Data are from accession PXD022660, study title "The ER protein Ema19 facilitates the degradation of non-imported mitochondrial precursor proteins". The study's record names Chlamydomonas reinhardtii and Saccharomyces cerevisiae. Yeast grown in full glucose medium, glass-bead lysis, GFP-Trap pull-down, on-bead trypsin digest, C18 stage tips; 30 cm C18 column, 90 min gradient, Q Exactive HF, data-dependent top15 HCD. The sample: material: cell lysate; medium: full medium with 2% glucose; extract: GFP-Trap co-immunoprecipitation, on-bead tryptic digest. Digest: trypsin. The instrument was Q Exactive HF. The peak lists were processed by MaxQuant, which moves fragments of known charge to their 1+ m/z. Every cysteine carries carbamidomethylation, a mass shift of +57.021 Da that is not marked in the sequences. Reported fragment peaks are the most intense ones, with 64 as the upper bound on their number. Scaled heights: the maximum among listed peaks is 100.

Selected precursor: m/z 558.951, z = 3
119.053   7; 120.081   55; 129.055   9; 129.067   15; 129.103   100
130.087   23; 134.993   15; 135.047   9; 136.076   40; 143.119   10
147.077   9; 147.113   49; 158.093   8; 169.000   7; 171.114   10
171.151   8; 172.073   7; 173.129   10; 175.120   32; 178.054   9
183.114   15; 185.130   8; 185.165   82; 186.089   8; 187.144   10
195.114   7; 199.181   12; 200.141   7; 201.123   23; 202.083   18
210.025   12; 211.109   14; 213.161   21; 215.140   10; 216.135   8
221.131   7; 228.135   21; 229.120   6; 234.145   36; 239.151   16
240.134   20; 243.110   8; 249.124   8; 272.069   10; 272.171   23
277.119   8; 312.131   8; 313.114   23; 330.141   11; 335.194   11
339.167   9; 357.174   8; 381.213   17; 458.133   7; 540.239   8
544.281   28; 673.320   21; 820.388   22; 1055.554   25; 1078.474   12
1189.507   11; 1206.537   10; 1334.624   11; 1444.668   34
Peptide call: LVQKQEEFEYFSK
Estimated confidence: confident
Molecular formula: C78H115N17O24
Monoisotopic mass: 1673.8301 Da
Matched intensity: 55%
Cleavages seen: 10 of 12
Precursor neutral mass: 1673.831 Da
Annotated peaks: 120.081 (Imm-F) | 129.103 (y1-H2O) | 130.087 (y1-NH3) | 136.076 (Imm-Y) | 147.113 (y1) | 185.165 (a2) | 200.141 (int(VQ-CO)) | 213.161 (b2) | 216.135 (y2-H2O) | 228.135 (int(VQ)) | 234.145 (y2) | 249.124 (int(EF-CO)) | 277.119 (int(EF)) | 381.213 (y3) | 544.281 (y4) | 673.320 (y5) | 820.388 (y6) | 1078.474 (y8) | 1189.507 (y9-NH3) | 1206.537 (y9) | 1334.624 (y10) | 1444.668 (y11-H2O)